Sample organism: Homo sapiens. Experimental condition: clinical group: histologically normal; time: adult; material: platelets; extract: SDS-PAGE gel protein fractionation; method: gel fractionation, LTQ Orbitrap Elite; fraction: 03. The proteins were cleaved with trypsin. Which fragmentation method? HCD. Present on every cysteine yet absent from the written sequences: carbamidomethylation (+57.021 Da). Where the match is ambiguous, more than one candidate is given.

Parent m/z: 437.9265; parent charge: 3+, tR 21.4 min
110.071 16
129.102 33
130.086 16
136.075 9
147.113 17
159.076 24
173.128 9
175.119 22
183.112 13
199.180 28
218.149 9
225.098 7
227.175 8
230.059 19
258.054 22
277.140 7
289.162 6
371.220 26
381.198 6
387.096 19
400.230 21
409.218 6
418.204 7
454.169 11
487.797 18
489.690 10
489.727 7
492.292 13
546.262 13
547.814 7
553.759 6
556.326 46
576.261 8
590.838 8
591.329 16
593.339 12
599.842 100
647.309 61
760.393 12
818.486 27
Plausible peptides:
1. LSHRPKTGFIR (prob. 99%)
Mods: none; Calculated monoisotopic mass: 1310.7571 Da; Share of listed intensity explained: 54%; Backbone bonds with an ion: 8 of 10; Species: Homo sapiens; Order not shown by the fragments: G8-I10
Peak assignments:
immonium H: 110.071
internal-TG: 159.076
a2: 173.128
y1: 175.119
b2-18: 183.112
internal-SH: 225.098
y9^3+: 371.220
internal-SHR: 381.198
y10^3+: 400.230
y8^2+: 487.797
y4: 492.292
y9-17^2+: 547.814
y9^2+: 556.326
y10-18^2+: 590.838
b5: 591.329
y5: 593.339
y10^2+: 599.842
y7: 818.486